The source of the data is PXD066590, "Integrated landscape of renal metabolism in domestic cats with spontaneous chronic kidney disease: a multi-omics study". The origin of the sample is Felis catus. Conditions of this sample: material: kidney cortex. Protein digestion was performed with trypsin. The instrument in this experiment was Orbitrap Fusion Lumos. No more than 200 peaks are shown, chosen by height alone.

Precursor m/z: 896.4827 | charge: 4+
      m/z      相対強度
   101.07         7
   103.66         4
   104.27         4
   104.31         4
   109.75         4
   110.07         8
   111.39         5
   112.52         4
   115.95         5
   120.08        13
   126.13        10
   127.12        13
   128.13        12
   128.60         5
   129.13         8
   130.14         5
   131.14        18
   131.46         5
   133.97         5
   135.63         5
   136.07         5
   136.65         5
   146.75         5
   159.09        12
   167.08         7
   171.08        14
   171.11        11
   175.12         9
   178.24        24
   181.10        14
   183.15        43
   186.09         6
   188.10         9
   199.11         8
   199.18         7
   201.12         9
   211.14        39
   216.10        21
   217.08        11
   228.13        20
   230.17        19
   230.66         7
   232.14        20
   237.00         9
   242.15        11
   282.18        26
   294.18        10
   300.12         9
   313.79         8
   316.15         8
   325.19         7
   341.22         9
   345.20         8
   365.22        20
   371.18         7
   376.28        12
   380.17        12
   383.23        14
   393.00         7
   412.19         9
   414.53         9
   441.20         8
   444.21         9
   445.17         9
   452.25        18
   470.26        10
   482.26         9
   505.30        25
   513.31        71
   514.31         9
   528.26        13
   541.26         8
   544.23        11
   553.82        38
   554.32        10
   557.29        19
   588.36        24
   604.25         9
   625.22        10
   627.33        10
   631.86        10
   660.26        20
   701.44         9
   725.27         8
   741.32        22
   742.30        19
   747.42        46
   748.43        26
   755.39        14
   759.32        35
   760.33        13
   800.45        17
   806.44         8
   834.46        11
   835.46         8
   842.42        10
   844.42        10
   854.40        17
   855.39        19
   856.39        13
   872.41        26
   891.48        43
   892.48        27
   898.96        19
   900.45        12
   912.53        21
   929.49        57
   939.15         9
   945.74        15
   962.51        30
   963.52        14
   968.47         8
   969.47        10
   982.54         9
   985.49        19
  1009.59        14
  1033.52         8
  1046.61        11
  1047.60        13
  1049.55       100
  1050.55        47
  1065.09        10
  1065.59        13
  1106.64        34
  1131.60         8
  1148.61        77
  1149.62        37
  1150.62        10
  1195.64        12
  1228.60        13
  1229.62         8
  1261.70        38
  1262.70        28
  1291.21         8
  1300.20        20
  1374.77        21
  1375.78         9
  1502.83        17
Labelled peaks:
imm. Q	101.07
imm. H	110.07
tag reporter	126.13
tag reporter	127.12
tag reporter	128.13
tag reporter	129.13
tag reporter	130.14
tag reporter	131.14
IG internal	171.11
y1	175.12
PT-H2O internal	181.10
IP-CO internal	183.15
GQ internal	186.09
a2	188.10
PT internal	199.11
IS internal	201.12
IP internal	211.14
b2	216.10
TD internal	217.08
QV internal	228.13
y2	232.14
QL internal	242.15
PIA internal	282.18
SEV internal	316.15
QVI internal	341.22
PIAT internal	383.23
SEVQ internal	444.21
EVQL internal	470.26
y5	513.31
y5 13C	514.31
PTISE internal	528.26
PTISEV internal	627.33
b7	660.26
b8-H2O	741.32
b8-NH3	742.30
y7	747.42
y7 13C	748.43
b8	759.32
b8 13C	760.33
y8	834.46
y8 13C	835.46
a9	844.42
b9-H2O	854.40
b9-NH3	855.39
b9-NH3 13C	856.39
b9	872.41
y9	891.48
y9 13C	892.48
y10	962.51
y10 13C	963.52
b10-NH3	968.47
b10	985.49
y11	1049.55
y11 13C	1050.55
y21(2+)	1065.09
y21(2+) 13C	1065.59
y12	1148.61
y12 13C	1149.62
y12 13C2	1150.62
b12	1195.64
y13	1261.70
y13 13C	1262.70
y26-NH3(2+)	1291.21
y14	1374.77
y14 13C	1375.78
y15	1502.83
Call: NTDGSGQVIIPIATSPTISEVQLLVSAGSPHPAIGR (confidence 99%)
Mods: none
Formula: C156H260N44O52
Matched intensity: 61%
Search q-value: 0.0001
Protein match: C4a anaphylatoxin (A0ABI7YU38)
Taxon: Felis catus
Order not fixed by the main ion series: N1-T2, D3-Q7, P11-I12, A13-S15, P16-V21, P30-H31, P32-I34